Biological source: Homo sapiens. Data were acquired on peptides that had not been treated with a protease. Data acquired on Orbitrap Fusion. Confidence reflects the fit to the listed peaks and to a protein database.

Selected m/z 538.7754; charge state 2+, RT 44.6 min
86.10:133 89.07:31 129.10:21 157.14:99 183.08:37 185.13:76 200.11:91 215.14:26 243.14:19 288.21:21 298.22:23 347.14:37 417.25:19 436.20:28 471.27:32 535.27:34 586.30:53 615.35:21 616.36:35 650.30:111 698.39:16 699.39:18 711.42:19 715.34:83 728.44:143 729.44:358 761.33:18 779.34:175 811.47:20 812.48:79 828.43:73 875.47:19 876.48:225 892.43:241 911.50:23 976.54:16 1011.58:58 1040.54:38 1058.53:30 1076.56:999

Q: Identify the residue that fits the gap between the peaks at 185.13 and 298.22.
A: Delta = 113.09; match: leucine or isoleucine (L/I) (residue mass 113.08).

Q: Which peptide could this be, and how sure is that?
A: ALLEDVNRM(ox) (confidence 0.99)

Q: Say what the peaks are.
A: immonium L/I at 86.10, a2 at 157.14, b2 at 185.13, b3 at 298.22, y3 at 436.20, y4-CH4SO at 471.27, y4 at 535.27, y5-CH4SO at 586.30, y5 at 650.30, y6-CH4SO at 715.34, y6-H2O at 761.33, y6 at 779.34, y7-CH4SO at 828.43, y7 at 892.43, b8 at 911.50
Apparently also in the isolation window: AQM(ox)PTIERL/2 at m/z 537.79, with b2 at 200.11, y2 at 288.21, b3 at 347.14, y3 at 417.25, y6 at 728.44, y7 at 875.47